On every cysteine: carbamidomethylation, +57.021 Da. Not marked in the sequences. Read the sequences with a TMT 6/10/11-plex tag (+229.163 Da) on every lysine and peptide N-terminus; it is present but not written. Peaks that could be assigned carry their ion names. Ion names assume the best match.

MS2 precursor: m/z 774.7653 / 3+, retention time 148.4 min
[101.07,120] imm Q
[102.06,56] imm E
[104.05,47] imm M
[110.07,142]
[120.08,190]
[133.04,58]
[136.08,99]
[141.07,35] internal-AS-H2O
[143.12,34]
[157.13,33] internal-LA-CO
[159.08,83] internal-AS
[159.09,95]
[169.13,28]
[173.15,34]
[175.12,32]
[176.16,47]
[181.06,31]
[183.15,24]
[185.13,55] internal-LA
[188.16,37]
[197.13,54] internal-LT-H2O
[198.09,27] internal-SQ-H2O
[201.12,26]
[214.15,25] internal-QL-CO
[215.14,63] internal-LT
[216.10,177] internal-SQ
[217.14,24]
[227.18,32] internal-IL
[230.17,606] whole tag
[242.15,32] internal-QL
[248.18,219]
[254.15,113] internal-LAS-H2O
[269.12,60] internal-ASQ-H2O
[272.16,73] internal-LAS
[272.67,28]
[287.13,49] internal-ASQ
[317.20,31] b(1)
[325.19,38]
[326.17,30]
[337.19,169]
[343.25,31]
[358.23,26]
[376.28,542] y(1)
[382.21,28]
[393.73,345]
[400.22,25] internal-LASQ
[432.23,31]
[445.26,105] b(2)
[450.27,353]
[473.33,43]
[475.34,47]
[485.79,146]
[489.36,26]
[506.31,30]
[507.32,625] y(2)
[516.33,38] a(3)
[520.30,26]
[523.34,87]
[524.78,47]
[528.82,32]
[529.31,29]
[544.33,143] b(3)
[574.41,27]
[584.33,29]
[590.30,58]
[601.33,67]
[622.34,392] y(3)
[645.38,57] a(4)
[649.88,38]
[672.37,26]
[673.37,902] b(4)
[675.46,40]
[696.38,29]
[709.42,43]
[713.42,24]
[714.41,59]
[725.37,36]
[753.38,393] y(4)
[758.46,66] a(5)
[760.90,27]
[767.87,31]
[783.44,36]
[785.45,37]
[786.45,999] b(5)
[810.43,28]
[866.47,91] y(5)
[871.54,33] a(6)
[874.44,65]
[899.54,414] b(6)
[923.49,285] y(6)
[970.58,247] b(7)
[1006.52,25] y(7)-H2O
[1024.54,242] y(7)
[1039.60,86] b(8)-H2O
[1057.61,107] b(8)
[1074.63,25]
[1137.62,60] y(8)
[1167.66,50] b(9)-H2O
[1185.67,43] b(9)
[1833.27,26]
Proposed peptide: SQVEILASQLTGLMDMK (0.99)
Mods: only the fixed ones
Formula: C95[13C]8H178N22[15N]2O31S2
Theoretical neutral mass: 2321.2740 Da
Intensity explained: 69%
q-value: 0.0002
Protein match: Sortilin-related receptor (Sorl1, O88307)
Protein's organism: Mus musculus
Residues the ladder does not order: none

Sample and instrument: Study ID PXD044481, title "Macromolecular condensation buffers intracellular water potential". Taxonomy: Mus musculus. Sample details: material: primary lung fibroblasts; tmt channels: control, hypoosmotic, hyperosmotic, low temperature, high temperature (duplicates) mixed in one run. Protease: trypsin. Note that the data were acquired on Q Exactive with HCD fragmentation.